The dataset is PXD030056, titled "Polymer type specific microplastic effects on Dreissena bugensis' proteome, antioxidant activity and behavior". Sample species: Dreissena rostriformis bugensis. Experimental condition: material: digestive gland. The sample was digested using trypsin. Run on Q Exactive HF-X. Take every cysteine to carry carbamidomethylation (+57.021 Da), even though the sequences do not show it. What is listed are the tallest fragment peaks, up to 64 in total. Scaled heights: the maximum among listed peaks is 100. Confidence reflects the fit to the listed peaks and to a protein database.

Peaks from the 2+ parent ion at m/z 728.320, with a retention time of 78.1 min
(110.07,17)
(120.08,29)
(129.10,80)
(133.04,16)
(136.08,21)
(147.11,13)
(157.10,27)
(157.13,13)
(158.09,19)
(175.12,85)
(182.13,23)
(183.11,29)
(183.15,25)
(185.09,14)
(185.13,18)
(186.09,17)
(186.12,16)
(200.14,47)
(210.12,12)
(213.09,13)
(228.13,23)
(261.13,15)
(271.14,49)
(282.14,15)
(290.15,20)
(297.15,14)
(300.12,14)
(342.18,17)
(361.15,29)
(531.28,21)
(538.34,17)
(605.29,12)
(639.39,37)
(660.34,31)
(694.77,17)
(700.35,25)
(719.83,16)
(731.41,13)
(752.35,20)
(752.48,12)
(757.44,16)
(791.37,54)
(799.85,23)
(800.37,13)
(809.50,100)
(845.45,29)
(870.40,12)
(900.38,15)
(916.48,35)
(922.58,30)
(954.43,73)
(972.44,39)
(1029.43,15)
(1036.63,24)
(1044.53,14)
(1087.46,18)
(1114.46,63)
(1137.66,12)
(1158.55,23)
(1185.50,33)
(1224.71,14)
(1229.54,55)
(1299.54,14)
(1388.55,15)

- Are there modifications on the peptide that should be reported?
  No, there is none to report.

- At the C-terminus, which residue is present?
  R, arginine.

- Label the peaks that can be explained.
  - 175.12: y1
- 290.15: y2
- 531.28: y4
- 660.34: y5
- 791.37: y6
- 954.43: y7
- 1114.46: y8
- 1185.50: y9
- 1299.54: y10
- 157.10: b2
- 271.14: b3
- 342.18: b4
- 158.09: y1-NH3
- 129.10: a2
- 133.04: imm. C(cam)
- 136.08: imm. Y

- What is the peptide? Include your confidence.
  GVNACYMEQLDR [99%]
Probable co-eluting peptide: NVM(ox)LLPIGACDDGAHSQNEK, 3+, precursor 729.00. Ions: y1 147.11, b3 361.15, y5 605.29, y8 870.40, y13 1388.55